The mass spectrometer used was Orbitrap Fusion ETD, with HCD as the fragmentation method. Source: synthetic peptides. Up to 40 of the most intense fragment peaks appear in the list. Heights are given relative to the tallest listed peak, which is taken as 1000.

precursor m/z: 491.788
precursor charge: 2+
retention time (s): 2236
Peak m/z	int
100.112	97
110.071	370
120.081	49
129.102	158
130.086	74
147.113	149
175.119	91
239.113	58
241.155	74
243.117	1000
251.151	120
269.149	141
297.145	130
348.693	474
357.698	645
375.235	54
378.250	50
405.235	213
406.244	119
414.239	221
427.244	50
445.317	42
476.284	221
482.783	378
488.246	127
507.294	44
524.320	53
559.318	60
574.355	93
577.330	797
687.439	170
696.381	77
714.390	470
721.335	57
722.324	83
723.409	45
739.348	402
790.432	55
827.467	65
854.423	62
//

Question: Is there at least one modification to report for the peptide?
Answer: Yes, the peptide is modified: acetylation on the N-terminus.

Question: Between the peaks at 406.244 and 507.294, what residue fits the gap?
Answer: The residue matching the gap of 101.050 is threonine (T), residue mass 101.048.

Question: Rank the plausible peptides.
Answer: [Acetyl]-LLHTTLSR, 85%

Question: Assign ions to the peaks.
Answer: {"imm(H)": 110.071, "y1": 175.119, "int. HT": 239.113, "int. LH": 251.151, "y6-H2O²⁺": 348.693, "y6²⁺": 357.698, "y3": 375.235, "a3": 378.250, "y7-H2O²⁺": 405.235, "b3": 406.244, "y7²⁺": 414.239, "y4": 476.284, "parent-H2O²⁺": 482.783, "b4": 507.294, "y5-H2O": 559.318, "y5": 577.330, "y6-H2O": 696.381, "y6": 714.390, "y7": 827.467}